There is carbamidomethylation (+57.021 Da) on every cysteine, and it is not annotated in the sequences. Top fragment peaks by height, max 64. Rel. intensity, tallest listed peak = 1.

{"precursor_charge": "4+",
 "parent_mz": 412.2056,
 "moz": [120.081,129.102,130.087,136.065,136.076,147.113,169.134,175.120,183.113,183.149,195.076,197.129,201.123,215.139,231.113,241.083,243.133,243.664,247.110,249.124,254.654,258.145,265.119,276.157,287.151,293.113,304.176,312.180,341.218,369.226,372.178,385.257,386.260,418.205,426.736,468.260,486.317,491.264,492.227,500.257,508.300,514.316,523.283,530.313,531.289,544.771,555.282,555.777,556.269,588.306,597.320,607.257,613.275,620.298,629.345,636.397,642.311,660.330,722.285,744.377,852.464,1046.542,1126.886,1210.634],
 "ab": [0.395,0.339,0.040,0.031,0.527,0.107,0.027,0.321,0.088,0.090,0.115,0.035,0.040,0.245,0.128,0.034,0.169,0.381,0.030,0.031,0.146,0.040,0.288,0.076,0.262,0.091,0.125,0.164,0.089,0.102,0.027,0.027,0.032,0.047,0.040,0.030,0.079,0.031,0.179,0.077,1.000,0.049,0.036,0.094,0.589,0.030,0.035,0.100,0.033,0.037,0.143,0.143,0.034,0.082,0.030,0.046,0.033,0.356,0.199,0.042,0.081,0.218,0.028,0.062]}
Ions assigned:
- y1 +R, 175.120
- y2 +H, 312.180
- y4 +PV, 508.300
- y4^2, 254.654
- y5 +K, 636.397
- y6^2 +T, 369.226
- y7 +D, 852.464
- y7^2, 426.736
- y8^2 +M[Oxidation], 500.257
- b2 +LE, 243.133
- b3 +E, 372.178
- y8-CH4SO^2, 468.260
- y9-H2O^2, 555.282
- y9-NH3^2, 555.777
- y10-CH4SO, 1210.634
- a2, 215.139
- imm(F), 120.081
Peptide call: LEEFQM[Oxidation]DTKPVHR (99%)
Molecular formula: C71H112N20O23S; Precursor error: +0.2 ppm; Explained intensity: 35%; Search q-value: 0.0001; Protein match: Sodium/potassium-transporting ATPase subunit beta-2-like (LOC113500980, A0A7E5WAK8); Location: 7-19; Species: Trichoplusia ni; Observed mass: 1644.793 Da

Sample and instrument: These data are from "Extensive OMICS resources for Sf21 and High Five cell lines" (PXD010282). Species listed for the study: Spodoptera frugiperda and Trichoplusia ni. Recorded for this sample: strain: High Five; material: cells; extract: tryptic peptides, high pH reversed-phase prefractionated; method: MaxQuant Andromeda peak list, HCD FTMS. Protein digestion was performed with trypsin. Fragment peaks have been charge-reduced to 1+ wherever their charge could be determined.